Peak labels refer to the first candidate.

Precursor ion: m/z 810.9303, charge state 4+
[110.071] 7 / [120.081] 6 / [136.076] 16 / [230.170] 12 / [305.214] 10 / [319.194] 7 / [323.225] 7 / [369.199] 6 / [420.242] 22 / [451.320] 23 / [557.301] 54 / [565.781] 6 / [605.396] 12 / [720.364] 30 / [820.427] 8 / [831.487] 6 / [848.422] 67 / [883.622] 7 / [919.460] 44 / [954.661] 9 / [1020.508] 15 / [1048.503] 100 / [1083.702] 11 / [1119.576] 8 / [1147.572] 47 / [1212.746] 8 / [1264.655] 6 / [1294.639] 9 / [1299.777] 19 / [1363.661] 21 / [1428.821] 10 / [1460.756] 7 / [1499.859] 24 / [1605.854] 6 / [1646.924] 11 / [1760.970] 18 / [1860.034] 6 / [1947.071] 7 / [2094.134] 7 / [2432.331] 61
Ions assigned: 451.320 y1, 883.622 y2, 954.661 y3, 1083.702 y4, 1212.746 y5, 1299.777 y6, 1428.821 y7, 1499.859 y8, 1646.924 y9, 1760.970 y10, 1860.034 y11, 1947.071 y12, 2094.134 y13, 420.242 b1, 557.301 b2, 720.364 b3, 848.422 b4, 919.460 b5, 1048.503 b6, 1147.572 b7, 1294.639 b8, 565.781 b7-NH3²⁺, 1363.661 b9-H2O, 820.427 a4, 1020.508 a6, 1119.576 a7, 110.071 H immonium, 120.081 F immonium, 136.076 Y immonium, 305.214 cleaved tag
Plausible peptides:
* [TMTpro]-N[Deamidated]HYQAEVFSVNFAESEEAK[TMTpro]K[TMTpro] (99%)
Modified residues: a TMTpro tag on the N-terminus, deamidation on N1, a TMTpro tag on K19 and a TMTpro tag on K20; Monoisotopic mass: 3239.6920 Da; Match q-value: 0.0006

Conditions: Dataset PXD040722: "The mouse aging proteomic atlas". The origin of the sample is Mus musculus. Sample conditions: strain: C57BL/6J; genotype: wild type; mixed in run: ages 6, 15, 24 and 30 months. Enzymatic digestion was performed using trypsin. Recorded on Orbitrap Fusion Lumos.